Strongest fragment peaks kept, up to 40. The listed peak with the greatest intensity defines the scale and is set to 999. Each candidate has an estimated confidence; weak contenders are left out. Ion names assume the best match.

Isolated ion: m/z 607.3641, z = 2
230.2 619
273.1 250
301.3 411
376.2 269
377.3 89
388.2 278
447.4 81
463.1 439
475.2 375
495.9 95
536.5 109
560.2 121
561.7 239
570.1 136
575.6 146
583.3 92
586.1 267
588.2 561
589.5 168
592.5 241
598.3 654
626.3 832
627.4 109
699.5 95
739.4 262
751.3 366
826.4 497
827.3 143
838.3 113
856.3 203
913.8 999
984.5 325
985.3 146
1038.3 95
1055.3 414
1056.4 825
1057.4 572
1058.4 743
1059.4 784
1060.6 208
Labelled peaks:
376.2  y1
463.1  y2
626.3  y3
739.4  y4
826.4  y5
301.3  b1
388.2  b2
475.2  b3
588.2  b4
751.3  b5
838.3  b6
273.1  a1
598.3  prec-H2O^2+
377.3  y1 iso1
627.4  y3 iso1
827.3  y5 iso1
Suggested sequence: (tmt)-ASSIYSK(tmt)
How sure: 99%
Not ruled out: n/a
Modified residues: a TMT 6/10/11-plex tag on the N-terminus and a TMT 6/10/11-plex tag on K7; Elemental formula: C49[13C]8H94N10[15N]2O16; Calculated monoisotopic mass: 1212.7120 Da; Intensity explained: 42%; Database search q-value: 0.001

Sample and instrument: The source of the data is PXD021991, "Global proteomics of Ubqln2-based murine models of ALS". The study covers Homo sapiens and Mus musculus. Conditions of this sample: material: hippocampus; tmt channels: Ubqln2 knockout and wild type littermates mixed; method: TMT10-plex SPS-MS3, Orbitrap Fusion; fraction: 12. Digestion enzyme: trypsin. The data were collected using CID fragmentation. Fragment m/z values are accurate only to about 0.5.